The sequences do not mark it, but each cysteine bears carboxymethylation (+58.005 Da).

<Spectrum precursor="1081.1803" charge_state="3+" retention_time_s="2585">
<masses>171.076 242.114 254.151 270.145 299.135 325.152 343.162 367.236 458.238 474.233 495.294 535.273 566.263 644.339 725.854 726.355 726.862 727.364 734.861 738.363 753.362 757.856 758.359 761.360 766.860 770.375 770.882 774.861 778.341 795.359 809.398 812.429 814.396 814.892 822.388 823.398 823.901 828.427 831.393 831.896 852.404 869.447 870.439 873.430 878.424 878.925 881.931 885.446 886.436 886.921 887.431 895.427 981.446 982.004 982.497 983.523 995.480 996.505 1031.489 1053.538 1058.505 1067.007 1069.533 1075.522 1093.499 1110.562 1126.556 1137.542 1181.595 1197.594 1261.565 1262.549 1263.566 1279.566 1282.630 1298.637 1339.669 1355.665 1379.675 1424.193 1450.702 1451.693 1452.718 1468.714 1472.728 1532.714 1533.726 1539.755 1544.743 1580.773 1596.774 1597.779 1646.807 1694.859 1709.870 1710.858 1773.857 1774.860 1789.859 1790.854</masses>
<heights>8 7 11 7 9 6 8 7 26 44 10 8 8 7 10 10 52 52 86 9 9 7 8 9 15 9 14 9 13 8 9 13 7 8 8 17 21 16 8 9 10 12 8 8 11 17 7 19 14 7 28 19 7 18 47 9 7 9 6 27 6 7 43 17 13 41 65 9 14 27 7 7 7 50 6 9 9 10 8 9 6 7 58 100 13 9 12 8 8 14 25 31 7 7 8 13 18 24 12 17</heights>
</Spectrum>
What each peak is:
- 474.233: y4
- 644.339: y6 +GL
- 828.427: y8 +PS
- 885.446: y9 +G
- 1069.533: y11 +PS
- 535.273: y11++
- 1126.556: y12 +G
- 1197.594: y13 +A
- 1298.637: y14 +T
- 1355.665: y15 +G
- 1468.714: y16 +P[+15.9949]
- 734.861: y16++
- 1539.755: y17 +A
- 770.375: y17++
- 1596.774: y18 +G
- 1709.870: y19 +L
- 982.004: y22++ +PGV
- 242.114: b3 +GPS
- 299.135: b4 +G
- 566.263: b7 +PP[+15.9949]G
- 1093.499: b12
- 1279.566: b14 +GE
- 1532.714: b17 +PGV
- 766.860: b17++
- 823.398: b18++ +L
- 1773.857: b20 +GA
- 887.431: b20++
- 1058.505: b24++
- 1450.702: y16-H2O
- 1451.693: y16-NH3
- 725.854: y16-H2O++
- 726.355: y16-NH3++
- 1261.565: b14-H2O
- 1262.549: b14-NH3
- 757.856: b17-H2O++
- 814.396: b18-H2O++
- 814.892: b18-NH3++
- 878.424: b20-H2O++
- 878.925: b20-NH3++
- 1075.522: prec-NH3+++
- 171.076: internal P[+15.9949]G
- 254.151: internal PGV
- 325.152: internal GPP[+15.9949]G
- 343.162: internal AP[+15.9949]GT
- 367.236: internal PGVL
- 495.294: internal PGVLGA
- 758.359: b17-H2O++ iso1
- 770.882: y17++ iso1
- 823.901: b18++ iso1
- 1533.726: b17 iso1
- 1597.779: y18 iso1
- 1774.860: b20 iso1
Assignment: GPSGPP[+15.9949]GP[+15.9949]DGNKGEPGVLGAP[+15.9949]GTAGPSGPSGLP[+15.9949]GER (30%); else another sequence or form (70%)
Neutral mass: 3240.519 Da

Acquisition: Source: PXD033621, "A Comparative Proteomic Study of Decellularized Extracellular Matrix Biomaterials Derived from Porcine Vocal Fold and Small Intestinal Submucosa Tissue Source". The sample was taken from Sus scrofa. The sample: material: vocal fold; treatment: decellularized. The proteins were cleaved with trypsin. Measured on Orbitrap Fusion.